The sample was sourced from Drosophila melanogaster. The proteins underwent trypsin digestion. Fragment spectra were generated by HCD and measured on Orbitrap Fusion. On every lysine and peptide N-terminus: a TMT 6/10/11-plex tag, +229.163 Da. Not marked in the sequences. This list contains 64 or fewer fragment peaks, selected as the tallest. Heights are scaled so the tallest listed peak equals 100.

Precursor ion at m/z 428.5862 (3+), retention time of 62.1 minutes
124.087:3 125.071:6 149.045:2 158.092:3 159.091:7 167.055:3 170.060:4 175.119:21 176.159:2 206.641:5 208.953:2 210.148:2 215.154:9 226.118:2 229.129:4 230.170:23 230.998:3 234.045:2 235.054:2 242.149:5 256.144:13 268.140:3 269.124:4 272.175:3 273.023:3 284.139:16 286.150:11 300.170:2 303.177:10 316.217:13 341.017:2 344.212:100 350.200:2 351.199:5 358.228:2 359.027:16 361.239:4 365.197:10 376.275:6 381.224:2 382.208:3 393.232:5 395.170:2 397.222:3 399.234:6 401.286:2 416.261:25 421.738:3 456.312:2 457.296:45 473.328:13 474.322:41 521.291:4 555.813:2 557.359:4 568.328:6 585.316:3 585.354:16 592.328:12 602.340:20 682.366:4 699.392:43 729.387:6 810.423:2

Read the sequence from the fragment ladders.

Charge 3+ and m/z 428.5862 put the neutral mass of the precursor at 1282.737 Da.

Start at 19.018 (water plus a proton) and follow the y series from the C-terminus:
y1 175.119: +156.101 = R
y2 303.177: +128.058 = Q
y3 416.261: +113.084 = L/I
y4 602.340: +186.079 = W
y5 699.392: +97.052 = P
Step from the last y ion to MH+: 584.35 = an open gap

From a start of one proton (1.007), the b ions read from the N-terminal end:
b1 344.212: +343.205 = N with the terminal +229.16
b2 457.296: +113.084 = L/I
b3 585.354: +128.058 = Q

Answer: the peptide is NIQPWLQR, with calculated mass 1282.735 Da. Caveat: nothing in these steps tells L from I.

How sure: confident, 99%
Annotation: 344.212 = b1, 457.296 = b2, 699.392 = y5, 416.261 = y3, 230.170 = cleaved tag, 175.119 = y1, 602.340 = y4, 284.139 = int. PW, 585.354 = b3, 316.217 = a1, 256.144 = int. PW-CO, 286.150 = y2-NH3, 303.177 = y2, 159.091 = W immonium, 568.328 = b3-NH3, 399.234 = y3-NH3, 242.149 = int. IQ, 557.359 = a3, 682.366 = y5-NH3, 272.175 = int. WL-CO, 397.222 = int. PWL, 158.092 = y1-NH3, 585.316 = y4-NH3, 810.423 = y6-NH3, 226.118 = int. QP, 350.200 = y5 2+, 300.170 = int. WL